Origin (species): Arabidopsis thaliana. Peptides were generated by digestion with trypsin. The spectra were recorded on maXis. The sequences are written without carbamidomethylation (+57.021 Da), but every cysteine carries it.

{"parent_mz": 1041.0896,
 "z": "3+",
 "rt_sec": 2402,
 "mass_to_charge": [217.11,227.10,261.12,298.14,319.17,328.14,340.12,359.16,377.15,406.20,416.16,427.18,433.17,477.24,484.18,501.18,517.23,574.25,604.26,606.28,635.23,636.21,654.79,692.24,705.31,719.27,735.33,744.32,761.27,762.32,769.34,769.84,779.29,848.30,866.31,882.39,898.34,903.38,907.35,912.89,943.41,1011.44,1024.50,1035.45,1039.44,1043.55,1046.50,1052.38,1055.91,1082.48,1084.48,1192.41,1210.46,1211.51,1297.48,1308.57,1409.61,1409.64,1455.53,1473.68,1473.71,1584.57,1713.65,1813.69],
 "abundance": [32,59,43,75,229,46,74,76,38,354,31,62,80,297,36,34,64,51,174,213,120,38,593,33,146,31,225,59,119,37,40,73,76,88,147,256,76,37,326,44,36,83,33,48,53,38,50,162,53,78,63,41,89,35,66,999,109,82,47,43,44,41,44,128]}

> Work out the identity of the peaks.
227.10 int(PE) | 298.14 int(PEA) | 319.17 y(3) | 359.16 y(7)-H2O(2+) | 406.20 y(4) | 427.18 int(PEAE) | 433.17 b(6) | 477.24 y(5) | 574.25 int(PEAEF) | 606.28 y(6) | 635.23 b(8) | 654.79 y(12)(2+) | 692.24 b(9) | 705.31 y(13)(2+) | 735.33 y(7) | 761.27 b(10)-H2O | 769.34 y(14)(2+) | 769.84 y(14)(2+) isotope | 779.29 b(10) | 848.30 b(11)-H2O | 866.31 b(11) | 882.39 y(8) | 912.89 y(17)(2+) | 1011.44 y(9) | 1035.45 y(20)(2+) | 1052.38 b(13) | 1082.48 y(10) | 1192.41 b(15)-H2O | 1210.46 b(15) | 1211.51 y(11) | 1297.48 b(16) | 1308.57 y(12) | 1409.61 y(13) | 1455.53 b(18) | 1584.57 b(19) | 1813.69 b(21)

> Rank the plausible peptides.
1. GSGSSGSDGSSGEGTSGTEQTPEAEFEEASGSR	very high

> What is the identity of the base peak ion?
m/z 1308.57 represents y(12), namely the last 12 residues (PEAEFEEASGSR), charge 1+.

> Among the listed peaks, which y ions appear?
y3, y4, y5, y6, y7, y8, y9, y10, y11, y12, y13, y14, y17 and y20.

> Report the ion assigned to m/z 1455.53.
That peak, m/z 1455.53, is b(18): the first 18 residues (GSGSSGSDGSSGEGTSGT), charge 1+.

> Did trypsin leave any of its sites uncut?
Zero missed sites.